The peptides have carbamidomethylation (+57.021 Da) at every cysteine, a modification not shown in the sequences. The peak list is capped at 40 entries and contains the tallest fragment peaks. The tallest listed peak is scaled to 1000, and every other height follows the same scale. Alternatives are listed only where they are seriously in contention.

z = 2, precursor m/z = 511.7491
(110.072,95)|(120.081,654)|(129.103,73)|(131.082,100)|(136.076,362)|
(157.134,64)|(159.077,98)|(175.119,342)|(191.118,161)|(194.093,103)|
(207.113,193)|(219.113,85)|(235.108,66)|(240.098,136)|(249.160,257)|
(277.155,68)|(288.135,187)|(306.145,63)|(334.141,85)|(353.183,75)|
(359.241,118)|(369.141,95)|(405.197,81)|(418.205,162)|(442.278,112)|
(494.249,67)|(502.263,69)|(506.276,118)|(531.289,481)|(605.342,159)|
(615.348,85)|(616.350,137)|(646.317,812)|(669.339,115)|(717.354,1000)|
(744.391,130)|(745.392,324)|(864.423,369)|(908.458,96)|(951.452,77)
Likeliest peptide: ASFADLQDR
ID confidence: almost certain
Other contenders: none
Modified residues: none | Formula: C43H67N13O16 | Theoretical neutral mass: 1021.4829 Da | Error: +0.8 ppm | Observed mass: 1021.484 Da
Marked peaks: {"y1": 175.119, "y3": 418.205, "y4": 531.289, "y5": 646.317, "y6": 717.354, "y7": 864.423, "y8": 951.452, "b2": 159.077, "b3": 306.145, "b3-H2O": 288.135, "a2": 131.082, "internal-FA-CO": 191.118, "internal-SF-CO": 207.113, "internal-FA": 219.113, "internal-SF": 235.108, "internal-FAD": 334.141, "imm F": 120.081}

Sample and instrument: This one is from Moorella thermoacetica ATCC 39073. Sample details: strain: ATCC 39073. Proteolysis was carried out with trypsin. Instrument used: Orbitrap Fusion Lumos. Fragmentation used: HCD.